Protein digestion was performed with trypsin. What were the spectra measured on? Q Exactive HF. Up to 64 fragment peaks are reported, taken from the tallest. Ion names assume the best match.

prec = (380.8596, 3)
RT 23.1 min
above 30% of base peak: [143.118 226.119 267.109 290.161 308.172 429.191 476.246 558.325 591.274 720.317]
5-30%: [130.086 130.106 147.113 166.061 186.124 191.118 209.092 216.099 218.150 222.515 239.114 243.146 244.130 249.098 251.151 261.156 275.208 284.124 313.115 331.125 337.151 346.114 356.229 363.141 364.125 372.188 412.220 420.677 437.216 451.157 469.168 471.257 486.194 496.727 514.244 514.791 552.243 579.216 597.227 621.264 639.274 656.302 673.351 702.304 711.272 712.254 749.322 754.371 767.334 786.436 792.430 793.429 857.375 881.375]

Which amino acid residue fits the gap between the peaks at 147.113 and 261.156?
They sit 114.043 apart, and that matches asparagine (N) (residue mass 114.043).

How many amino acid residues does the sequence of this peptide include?
Peptide length = 10 residues.

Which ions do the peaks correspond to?
m/z 147.113: y1
m/z 261.156: y2
m/z 476.246: y4
m/z 591.274: y5
m/z 720.317: y6
m/z 857.375: y7
m/z 429.191: y7²⁺
m/z 514.244: y9²⁺
m/z 130.086: y1-NH3
m/z 243.146: y2-H2O
m/z 244.130: y2-NH3
m/z 372.188: y3-NH3
m/z 702.304: y6-H2O
m/z 420.677: y7-NH3²⁺
m/z 143.118: a2
m/z 308.172: int(GIH)
m/z 313.115: int(DSQ-H2O)
m/z 331.125: int(DSQ)
m/z 437.216: int(GIHE)
m/z 469.168: int(HEDS)

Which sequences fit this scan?
LGIHEDSQNK - 0.99
Likely interfering peptide: IGGKLDPADKK, charge 3, m/z 381.22; its peaks: y2 275.208, b4 356.229, y5 558.325, y6 673.351, y7 786.436